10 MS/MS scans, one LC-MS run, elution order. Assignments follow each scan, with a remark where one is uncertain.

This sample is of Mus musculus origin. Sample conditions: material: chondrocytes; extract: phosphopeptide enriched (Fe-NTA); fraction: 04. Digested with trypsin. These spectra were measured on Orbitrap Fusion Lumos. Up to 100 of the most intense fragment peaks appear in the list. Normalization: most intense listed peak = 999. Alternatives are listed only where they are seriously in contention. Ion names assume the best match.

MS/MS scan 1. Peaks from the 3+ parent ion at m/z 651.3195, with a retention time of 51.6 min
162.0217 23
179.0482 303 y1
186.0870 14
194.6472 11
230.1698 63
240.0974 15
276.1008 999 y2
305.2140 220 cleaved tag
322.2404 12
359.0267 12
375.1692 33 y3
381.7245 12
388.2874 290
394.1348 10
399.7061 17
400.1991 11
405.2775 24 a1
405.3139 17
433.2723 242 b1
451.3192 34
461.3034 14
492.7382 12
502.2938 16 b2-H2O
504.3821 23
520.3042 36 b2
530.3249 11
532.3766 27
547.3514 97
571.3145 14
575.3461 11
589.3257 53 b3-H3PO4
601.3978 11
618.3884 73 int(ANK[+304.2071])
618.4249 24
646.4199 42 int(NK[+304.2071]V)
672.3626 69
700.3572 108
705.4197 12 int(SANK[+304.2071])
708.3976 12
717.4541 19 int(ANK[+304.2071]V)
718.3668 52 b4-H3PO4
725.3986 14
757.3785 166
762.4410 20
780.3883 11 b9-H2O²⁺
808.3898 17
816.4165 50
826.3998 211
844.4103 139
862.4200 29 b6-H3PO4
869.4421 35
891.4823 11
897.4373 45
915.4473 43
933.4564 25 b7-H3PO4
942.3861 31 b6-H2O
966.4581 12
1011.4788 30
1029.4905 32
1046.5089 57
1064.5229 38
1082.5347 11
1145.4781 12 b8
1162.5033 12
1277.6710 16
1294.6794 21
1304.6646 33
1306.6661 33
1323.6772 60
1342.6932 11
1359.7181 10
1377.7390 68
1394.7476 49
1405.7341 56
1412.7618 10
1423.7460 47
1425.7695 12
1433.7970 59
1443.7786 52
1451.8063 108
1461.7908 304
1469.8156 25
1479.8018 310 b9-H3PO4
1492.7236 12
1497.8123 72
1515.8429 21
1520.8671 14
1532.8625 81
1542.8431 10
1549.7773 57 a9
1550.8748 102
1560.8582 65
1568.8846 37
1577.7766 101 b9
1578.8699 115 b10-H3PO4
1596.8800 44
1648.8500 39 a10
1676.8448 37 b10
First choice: [+304.2071]-QSS[+79.9663]EGSANK[+304.2071]VPC[+57.0215]
Posterior probability: 0.85
Alternative assignments: [+304.2071]-QSSEGS[+79.9663]ANK[+304.2071]VPC[+57.0215] (0.10)
Too few site-determining ions to place the modification firmly.
Elemental formula: C65[13C]14H133N18[15N]4O30PS | Calculated monoisotopic mass: 1950.9367 Da | Share of listed intensity explained: 46% | Taxon: Mus musculus | Measured neutral mass: 1950.937 Da | Specificity: one end was not made by the enzyme

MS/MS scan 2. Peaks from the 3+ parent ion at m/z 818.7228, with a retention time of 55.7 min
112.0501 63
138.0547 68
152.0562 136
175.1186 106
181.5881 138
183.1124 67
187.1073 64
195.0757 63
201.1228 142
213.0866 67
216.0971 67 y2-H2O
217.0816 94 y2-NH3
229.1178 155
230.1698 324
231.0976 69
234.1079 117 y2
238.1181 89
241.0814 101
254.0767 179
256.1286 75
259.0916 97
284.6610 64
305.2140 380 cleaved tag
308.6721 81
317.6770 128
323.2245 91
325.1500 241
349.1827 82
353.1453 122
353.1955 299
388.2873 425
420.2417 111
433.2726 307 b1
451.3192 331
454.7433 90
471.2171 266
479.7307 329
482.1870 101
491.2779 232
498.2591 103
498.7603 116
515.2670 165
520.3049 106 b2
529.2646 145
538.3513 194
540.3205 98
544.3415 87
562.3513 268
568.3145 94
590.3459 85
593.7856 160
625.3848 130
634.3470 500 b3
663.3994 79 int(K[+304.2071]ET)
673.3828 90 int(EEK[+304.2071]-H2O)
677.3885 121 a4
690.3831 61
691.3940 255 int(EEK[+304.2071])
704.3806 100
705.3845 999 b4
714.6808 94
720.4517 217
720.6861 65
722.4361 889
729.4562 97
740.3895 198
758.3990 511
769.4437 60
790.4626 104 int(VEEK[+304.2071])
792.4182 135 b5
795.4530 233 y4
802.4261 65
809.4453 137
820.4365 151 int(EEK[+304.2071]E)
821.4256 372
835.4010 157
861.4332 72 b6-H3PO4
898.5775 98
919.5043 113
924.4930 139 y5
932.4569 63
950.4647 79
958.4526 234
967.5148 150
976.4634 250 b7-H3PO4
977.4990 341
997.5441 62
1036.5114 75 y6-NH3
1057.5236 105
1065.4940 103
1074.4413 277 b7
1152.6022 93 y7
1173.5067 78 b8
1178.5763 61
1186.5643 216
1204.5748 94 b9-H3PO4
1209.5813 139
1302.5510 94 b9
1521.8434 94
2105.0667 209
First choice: [+304.2071]-QSNASS[+79.9663]DVEVEEK[+304.2071]ETN
Posterior probability: 0.95
Alternative assignments: [+304.2071]-QSNAS[+79.9663]SDVEVEEK[+304.2071]ETN (0.05)
Too few site-determining ions to place the modification firmly.
Elemental formula: C85[13C]14H163N22[15N]4O43P | Calculated monoisotopic mass: 2453.1456 Da | Share of listed intensity explained: 30% | Taxon: Mus musculus | Measured neutral mass: 2453.147 Da | Specificity: one end was not made by the enzyme

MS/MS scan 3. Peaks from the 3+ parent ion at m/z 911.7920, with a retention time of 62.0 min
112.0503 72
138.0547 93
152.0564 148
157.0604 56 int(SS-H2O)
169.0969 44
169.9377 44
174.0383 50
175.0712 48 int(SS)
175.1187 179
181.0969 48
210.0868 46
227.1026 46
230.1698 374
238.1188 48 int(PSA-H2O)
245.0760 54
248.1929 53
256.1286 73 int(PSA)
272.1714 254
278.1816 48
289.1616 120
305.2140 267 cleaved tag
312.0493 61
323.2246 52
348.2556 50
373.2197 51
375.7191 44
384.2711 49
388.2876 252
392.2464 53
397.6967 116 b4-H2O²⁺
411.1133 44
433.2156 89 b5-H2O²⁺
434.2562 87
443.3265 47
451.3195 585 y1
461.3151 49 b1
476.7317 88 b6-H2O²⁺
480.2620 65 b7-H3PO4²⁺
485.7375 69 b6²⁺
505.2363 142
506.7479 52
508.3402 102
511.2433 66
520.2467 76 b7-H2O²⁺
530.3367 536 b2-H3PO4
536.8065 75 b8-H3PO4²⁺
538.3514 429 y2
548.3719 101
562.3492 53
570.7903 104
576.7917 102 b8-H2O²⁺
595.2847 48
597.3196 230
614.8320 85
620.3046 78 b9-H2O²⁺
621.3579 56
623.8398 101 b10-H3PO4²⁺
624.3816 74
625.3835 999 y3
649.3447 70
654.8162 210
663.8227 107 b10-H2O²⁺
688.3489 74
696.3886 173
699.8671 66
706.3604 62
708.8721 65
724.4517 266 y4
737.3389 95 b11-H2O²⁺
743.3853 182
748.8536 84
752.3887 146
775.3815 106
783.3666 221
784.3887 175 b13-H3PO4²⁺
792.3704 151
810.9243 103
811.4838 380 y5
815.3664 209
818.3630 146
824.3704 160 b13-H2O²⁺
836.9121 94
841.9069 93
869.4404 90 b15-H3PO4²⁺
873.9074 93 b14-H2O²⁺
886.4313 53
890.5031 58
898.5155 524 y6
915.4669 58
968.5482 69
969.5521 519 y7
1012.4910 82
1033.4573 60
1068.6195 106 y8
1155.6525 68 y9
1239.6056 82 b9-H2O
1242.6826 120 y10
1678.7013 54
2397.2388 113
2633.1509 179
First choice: [+304.2071]-RS[+79.9663]PSASSLSSM[+15.9949]SSVASSVSSK[+304.2071]
Posterior probability: 0.50
Alternative assignments: [+304.2071]-RSPSASS[+79.9663]LSSM[+15.9949]SSVASSVSSK[+304.2071] (0.30); [+304.2071]-RSPSAS[+79.9663]SLSSM[+15.9949]SSVASSVSSK[+304.2071] (0.15)
Too few site-determining ions to place the modification firmly.
Taxon: Mus musculus | Measured neutral mass: 2732.354 Da

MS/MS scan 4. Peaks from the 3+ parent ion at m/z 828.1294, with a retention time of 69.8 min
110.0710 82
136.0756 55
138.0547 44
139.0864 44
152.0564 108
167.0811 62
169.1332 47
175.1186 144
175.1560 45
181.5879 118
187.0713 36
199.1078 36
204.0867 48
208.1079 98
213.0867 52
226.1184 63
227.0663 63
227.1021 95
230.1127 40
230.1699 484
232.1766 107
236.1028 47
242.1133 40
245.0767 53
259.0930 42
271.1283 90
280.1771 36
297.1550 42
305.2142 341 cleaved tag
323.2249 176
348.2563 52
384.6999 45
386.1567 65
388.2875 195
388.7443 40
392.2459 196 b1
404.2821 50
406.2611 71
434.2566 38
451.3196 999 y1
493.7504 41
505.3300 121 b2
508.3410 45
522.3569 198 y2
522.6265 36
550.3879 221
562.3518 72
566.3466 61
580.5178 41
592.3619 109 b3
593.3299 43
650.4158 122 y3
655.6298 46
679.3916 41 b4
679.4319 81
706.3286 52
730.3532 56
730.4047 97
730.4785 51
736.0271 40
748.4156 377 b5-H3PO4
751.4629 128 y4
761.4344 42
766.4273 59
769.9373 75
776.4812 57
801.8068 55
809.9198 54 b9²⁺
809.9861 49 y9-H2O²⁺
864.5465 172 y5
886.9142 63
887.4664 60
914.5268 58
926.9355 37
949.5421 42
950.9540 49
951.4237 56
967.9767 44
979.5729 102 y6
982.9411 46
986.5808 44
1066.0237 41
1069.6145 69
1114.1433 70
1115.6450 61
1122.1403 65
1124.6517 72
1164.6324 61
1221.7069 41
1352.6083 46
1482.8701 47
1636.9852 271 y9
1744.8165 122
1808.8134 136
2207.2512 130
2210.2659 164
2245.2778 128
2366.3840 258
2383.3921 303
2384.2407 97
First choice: [+304.2071]-SISSS[+79.9663]PQK[+304.2071]DLTQAK[+304.2071]
Posterior probability: 0.98
Elemental formula: C86[13C]21H184N21[15N]6O36P | Calculated monoisotopic mass: 2481.3662 Da | Share of listed intensity explained: 33% | Measured neutral mass: 2481.366 Da | Specificity: one end was not made by the enzyme

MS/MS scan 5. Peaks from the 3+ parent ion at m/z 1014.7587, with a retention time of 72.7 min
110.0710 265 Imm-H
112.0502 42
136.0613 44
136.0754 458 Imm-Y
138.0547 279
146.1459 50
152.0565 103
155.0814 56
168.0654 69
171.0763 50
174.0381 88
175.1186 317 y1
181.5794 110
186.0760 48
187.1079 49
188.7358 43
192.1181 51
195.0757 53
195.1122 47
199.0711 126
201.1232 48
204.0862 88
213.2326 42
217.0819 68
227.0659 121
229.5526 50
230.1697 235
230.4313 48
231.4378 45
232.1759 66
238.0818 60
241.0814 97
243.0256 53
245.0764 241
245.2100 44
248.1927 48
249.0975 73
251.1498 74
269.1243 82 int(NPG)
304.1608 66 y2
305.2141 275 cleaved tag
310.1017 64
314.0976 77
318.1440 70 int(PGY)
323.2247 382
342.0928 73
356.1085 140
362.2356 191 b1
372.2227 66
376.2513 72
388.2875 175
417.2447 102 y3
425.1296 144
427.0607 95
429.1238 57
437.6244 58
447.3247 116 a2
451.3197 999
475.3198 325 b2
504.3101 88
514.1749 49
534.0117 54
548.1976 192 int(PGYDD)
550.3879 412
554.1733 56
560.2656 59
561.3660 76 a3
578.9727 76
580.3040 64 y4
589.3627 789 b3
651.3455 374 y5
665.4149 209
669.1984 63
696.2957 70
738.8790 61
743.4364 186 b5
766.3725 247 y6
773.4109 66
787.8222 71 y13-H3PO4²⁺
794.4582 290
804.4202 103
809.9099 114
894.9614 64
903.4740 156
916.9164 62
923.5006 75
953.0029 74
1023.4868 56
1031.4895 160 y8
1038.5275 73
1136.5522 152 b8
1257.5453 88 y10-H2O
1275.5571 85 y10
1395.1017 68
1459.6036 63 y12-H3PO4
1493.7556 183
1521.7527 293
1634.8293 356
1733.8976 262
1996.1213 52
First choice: [+304.2071]-GINPGYDDYADS[+79.9663]DEDQHDAYLER
Posterior probability: 0.95
Alternative assignments: [+304.2071]-GINPGYDDY[+79.9663]ADSDEDQHDAYLER (0.05)
Too few site-determining ions to place the modification firmly.
Elemental formula: C120[13C]7H182N31[15N]2O52P | Calculated monoisotopic mass: 3041.2525 Da | Share of listed intensity explained: 35% | Taxon: Mus musculus | Measured neutral mass: 3041.254 Da | Specificity: one end was not made by the enzyme

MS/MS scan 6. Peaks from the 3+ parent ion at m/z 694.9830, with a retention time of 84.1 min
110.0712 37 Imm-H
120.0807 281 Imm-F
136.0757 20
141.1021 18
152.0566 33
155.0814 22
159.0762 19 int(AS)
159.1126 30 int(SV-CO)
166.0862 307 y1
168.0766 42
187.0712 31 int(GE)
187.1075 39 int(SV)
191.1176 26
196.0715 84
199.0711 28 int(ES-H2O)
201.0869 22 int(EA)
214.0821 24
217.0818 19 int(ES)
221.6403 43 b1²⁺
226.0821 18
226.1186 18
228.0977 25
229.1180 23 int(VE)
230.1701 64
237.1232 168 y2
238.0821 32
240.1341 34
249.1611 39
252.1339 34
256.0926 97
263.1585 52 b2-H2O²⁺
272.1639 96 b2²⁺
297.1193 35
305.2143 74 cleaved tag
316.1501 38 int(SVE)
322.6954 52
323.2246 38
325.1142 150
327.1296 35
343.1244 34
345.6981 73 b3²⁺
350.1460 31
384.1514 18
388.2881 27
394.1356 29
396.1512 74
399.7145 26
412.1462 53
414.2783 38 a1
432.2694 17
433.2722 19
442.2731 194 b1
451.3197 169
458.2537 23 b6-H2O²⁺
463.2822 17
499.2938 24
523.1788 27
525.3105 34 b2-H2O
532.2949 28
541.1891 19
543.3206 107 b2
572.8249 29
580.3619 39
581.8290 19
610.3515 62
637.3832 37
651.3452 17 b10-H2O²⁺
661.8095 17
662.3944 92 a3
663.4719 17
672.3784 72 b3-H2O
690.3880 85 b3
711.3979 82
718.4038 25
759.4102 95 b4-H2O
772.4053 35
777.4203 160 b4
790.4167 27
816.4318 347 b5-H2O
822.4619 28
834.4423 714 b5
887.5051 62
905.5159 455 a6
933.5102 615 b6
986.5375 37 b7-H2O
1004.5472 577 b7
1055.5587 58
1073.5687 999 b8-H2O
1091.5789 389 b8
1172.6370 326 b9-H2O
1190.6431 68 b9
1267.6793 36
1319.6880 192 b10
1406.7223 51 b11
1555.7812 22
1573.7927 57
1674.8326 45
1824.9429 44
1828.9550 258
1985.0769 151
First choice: [+304.2071]-HTFSGVASVESSS[+79.9663]GEAF
Posterior probability: 0.50
Alternative assignments: [+304.2071]-HTFSGVASVESS[+79.9663]SGEAF (0.45)
Too few site-determining ions to place the modification firmly.
Taxon: Bos taurus | Measured neutral mass: 2081.927 Da

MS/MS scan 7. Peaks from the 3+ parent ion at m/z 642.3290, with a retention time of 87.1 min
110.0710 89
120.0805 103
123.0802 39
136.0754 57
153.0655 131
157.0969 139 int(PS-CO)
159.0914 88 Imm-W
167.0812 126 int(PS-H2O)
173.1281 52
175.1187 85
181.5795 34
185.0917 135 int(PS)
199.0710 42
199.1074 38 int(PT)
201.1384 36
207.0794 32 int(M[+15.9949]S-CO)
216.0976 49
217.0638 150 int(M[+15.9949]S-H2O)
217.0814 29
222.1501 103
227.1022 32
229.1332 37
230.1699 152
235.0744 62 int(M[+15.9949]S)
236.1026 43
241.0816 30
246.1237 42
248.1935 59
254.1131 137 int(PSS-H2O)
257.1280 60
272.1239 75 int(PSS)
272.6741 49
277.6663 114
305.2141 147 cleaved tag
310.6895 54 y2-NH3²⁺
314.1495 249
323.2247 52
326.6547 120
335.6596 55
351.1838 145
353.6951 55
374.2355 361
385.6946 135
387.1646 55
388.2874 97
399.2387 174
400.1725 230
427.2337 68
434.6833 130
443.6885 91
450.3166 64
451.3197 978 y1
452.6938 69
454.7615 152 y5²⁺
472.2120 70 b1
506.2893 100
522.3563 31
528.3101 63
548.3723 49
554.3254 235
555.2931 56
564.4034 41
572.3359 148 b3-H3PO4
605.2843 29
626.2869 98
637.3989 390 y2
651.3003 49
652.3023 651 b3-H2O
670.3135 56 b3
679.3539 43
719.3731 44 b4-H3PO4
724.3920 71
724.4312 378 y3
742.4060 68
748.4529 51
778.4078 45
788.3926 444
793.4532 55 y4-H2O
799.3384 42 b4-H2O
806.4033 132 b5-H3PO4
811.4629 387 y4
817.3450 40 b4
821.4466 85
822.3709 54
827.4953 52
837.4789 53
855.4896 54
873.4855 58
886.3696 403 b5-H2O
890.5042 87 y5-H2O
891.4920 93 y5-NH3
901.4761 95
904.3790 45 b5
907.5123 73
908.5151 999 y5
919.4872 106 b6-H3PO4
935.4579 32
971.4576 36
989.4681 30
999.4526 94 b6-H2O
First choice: [+304.2071]-S[+79.9663]PTM[+15.9949]SLPSSWK[+304.2071]
Posterior probability: 0.99
Elemental formula: C70[13C]14H136N15[15N]4O27PS | Calculated monoisotopic mass: 1923.9662 Da | Share of listed intensity explained: 53% | Taxon: Mus musculus | Measured neutral mass: 1923.965 Da | Specificity: one end was not made by the enzyme

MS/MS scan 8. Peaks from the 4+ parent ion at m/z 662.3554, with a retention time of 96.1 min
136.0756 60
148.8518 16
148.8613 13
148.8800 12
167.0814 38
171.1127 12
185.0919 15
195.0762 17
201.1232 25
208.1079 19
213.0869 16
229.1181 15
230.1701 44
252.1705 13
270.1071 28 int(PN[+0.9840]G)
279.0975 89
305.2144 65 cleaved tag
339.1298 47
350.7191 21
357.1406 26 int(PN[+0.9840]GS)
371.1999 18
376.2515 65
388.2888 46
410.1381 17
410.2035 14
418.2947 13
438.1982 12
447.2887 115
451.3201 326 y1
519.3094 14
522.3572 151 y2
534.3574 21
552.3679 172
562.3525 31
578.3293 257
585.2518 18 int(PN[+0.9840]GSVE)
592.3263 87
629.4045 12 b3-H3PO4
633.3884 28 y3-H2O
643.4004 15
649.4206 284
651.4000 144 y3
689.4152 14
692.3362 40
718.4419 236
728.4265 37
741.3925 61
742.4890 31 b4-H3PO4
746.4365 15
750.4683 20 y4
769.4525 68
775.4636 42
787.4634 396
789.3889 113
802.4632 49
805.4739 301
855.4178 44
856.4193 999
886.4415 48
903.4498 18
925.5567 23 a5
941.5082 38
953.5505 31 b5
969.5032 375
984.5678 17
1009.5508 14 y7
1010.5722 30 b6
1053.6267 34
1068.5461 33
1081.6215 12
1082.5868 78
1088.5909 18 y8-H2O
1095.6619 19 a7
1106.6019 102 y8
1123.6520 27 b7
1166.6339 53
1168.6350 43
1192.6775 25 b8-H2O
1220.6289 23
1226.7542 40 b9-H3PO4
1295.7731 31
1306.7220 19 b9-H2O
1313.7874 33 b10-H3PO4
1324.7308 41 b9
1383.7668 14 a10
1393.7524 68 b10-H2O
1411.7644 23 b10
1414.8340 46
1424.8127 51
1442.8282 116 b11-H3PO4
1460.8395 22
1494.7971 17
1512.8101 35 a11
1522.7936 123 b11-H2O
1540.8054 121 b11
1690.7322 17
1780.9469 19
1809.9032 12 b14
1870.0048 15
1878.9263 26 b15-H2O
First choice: [+304.2071]-VRS[+79.9663]LLGLSNSEPN[+0.9840]GSVEAK[+304.2071]
Posterior probability: 0.90
Elemental formula: C98[13C]14H191N26[15N]4O40P | Calculated monoisotopic mass: 2645.3923 Da | Share of listed intensity explained: 26% | Taxon: Mus musculus | Measured neutral mass: 2645.392 Da

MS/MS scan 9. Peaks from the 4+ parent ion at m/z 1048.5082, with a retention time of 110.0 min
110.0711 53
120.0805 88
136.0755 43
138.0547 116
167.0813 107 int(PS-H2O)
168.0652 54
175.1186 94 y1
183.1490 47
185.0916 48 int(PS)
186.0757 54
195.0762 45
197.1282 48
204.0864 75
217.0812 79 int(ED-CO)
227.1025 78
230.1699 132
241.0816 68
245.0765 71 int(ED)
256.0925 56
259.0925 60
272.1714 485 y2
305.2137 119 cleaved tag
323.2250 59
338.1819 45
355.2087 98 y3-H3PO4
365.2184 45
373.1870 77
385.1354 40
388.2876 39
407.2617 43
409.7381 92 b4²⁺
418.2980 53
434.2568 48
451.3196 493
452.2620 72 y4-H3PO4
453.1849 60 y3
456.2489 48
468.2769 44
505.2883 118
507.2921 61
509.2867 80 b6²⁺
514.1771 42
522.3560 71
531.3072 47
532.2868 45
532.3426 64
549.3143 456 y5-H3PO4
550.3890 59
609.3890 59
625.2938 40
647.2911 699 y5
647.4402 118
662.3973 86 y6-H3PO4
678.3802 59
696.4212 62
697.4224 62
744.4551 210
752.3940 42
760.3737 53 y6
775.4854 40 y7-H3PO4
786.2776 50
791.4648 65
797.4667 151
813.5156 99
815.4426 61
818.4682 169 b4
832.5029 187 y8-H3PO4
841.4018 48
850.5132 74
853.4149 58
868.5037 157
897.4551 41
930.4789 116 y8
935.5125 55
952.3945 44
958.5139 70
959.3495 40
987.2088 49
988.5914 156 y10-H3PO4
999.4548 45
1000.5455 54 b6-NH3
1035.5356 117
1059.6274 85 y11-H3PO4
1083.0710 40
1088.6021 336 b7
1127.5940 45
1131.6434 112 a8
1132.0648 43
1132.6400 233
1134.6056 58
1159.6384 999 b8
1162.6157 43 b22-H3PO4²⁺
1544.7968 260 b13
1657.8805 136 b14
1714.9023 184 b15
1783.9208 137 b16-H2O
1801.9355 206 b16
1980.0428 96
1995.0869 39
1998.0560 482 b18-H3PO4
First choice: [+304.2071]-RLEDQAAAPSSGGLGSLT[+79.9663]PSAAGSTSS[+79.9663]LAGVGLLPPT[+79.9663]PR
Posterior probability: 0.20
Alternative assignments: [+304.2071]-RLEDQAAAPSSGGLGSLT[+79.9663]PSAAGSTS[+79.9663]SLAGVGLLPPT[+79.9663]PR (0.20); [+304.2071]-RLEDQAAAPSSGGLGSLT[+79.9663]PSAAGS[+79.9663]TSSLAGVGLLPPT[+79.9663]PR (0.15); [+304.2071]-RLEDQAAAPSSGGLGSLT[+79.9663]PSAAGST[+79.9663]SSLAGVGLLPPT[+79.9663]PR (0.10)
Too few site-determining ions to place the modification firmly.
Measured neutral mass: 4190.004 Da

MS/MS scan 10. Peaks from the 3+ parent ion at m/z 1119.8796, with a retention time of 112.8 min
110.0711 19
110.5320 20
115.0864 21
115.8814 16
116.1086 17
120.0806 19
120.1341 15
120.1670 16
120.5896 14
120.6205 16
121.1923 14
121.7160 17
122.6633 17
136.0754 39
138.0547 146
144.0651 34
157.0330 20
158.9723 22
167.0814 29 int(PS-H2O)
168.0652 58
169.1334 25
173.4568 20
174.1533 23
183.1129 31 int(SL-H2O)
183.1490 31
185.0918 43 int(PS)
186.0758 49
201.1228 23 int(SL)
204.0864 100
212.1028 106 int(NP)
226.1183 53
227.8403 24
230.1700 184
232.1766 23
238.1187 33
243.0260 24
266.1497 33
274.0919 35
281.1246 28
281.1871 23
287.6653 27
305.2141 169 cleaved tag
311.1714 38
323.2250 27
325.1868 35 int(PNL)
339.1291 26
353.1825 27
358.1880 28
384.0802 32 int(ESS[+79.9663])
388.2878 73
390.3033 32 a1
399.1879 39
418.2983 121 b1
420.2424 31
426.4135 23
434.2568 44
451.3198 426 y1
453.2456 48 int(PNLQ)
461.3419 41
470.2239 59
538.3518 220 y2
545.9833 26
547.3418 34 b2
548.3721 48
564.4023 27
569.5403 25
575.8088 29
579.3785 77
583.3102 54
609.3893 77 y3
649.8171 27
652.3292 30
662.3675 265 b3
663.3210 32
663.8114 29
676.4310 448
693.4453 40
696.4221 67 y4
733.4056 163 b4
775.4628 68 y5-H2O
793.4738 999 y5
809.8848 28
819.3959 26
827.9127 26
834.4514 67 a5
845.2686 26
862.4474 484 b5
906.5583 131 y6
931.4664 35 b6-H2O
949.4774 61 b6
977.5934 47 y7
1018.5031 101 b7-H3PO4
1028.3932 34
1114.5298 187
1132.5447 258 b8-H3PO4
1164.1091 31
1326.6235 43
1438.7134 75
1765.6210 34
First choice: [+304.2071]-LEDAESS[+79.9663]NPNLQSLLS[+79.9663]TDALPSASK[+304.2071] selected as M+2
Posterior probability: 0.40
Alternative assignments: [+304.2071]-LEDAESS[+79.9663]NPNLQS[+79.9663]LLSTDALPSASK[+304.2071] selected as M+2 (0.25); [+304.2071]-LEDAESS[+79.9663]NPNLQSLLST[+79.9663]DALPSASK[+304.2071] selected as M+2 (0.15); [+304.2071]-LEDAESSNPNLQSLLS[+79.9663]T[+79.9663]DALPSASK[+304.2071] selected as M+2 (0.10)
Too few site-determining ions to place the modification firmly.
Taxon: Mus musculus | Measured neutral mass: 3356.617 Da (M+2 peak)